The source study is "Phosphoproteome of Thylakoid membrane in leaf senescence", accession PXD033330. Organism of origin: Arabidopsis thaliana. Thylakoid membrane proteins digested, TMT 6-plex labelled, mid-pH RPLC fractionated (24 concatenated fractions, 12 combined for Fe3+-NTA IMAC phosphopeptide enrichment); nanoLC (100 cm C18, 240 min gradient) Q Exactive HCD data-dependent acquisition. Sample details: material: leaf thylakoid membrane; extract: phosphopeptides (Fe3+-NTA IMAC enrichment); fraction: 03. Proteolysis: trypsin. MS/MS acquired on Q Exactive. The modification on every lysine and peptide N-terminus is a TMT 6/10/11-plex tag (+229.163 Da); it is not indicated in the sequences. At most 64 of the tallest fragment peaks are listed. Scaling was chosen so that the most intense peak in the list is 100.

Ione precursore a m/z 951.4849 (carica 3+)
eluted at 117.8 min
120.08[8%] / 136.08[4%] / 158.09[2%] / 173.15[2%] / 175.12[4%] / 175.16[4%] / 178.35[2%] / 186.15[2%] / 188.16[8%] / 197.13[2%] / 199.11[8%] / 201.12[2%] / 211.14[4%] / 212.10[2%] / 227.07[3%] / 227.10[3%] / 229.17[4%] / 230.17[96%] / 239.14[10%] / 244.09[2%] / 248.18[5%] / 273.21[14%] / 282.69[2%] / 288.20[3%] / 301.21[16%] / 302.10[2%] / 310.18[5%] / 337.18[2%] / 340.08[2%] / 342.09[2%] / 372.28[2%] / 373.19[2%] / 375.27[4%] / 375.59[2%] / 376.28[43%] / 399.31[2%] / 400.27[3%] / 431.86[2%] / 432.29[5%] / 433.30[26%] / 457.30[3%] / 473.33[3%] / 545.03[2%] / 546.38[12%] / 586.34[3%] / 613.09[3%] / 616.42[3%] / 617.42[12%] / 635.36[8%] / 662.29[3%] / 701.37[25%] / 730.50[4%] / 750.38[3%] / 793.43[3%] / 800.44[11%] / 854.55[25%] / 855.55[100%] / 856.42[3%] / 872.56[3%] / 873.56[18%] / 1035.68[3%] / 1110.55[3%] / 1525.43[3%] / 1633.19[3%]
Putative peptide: AVGEDVIRNESNVVDFEDSGDK (prob. 90%)
Mods: only the fixed ones
Calculated monoisotopic mass: 2851.4241 Da
Precursor error: +3.1 ppm
Order not shown by the fragments: I7-E17, S19-D21
Peak identities: 376.28 is y1; 635.36 is y4; 750.38 is y5; 301.21 is b1; 400.27 is b2; 457.30 is b3; 586.34 is b4; 701.37 is b5; 800.44 is b6; 273.21 is a1; 372.28 is a2; 302.10 is internal-GED; 120.08 is imm F; 230.17 is whole tag